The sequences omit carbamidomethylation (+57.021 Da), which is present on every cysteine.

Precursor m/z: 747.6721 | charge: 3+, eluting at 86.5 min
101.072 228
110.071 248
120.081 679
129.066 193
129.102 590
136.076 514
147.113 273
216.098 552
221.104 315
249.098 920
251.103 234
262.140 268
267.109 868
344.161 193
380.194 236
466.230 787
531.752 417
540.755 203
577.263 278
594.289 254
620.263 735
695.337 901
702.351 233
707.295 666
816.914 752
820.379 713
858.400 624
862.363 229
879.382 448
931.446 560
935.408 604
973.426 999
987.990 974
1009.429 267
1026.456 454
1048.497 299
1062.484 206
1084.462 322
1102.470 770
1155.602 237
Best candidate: TNQYDKEFIEN(deam)YTQGFDK
Est. probability: 0.99
Other contenders: -
Formula: C100H141N23O36; Monoisotopic mass: 2239.9910 Da; Mass error: +1.6 ppm; Protein match: Biotin sulfoxide reductase (bisC, A0AAI8MPH3); Organism: Helicobacter cinaedi; Neutral mass: 2239.994 Da
Labelled peaks: y8 973.426; y6 695.337; y4 466.230; y9 1102.470; immonium F 120.081; y7 858.400; y1-H2O 129.102; b2 216.098; immonium Y 136.076; b8 1026.456; b7 879.382; y9-H2O 1084.462; y5-NH3 577.263; y1 147.113; y2 262.140; b8-NH3 1009.429; y5 594.289; b7-NH3 862.363; immonium Q 101.072; b3 344.161

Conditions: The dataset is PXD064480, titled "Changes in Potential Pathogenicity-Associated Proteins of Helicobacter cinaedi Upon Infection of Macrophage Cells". Sample organism: Helicobacter cinaedi CCUG 18818 = ATCC BAA-847. Sample details: strain: ATCC BAA-847. For digestion, trypsin was used. Source instrument: Q Exactive HF.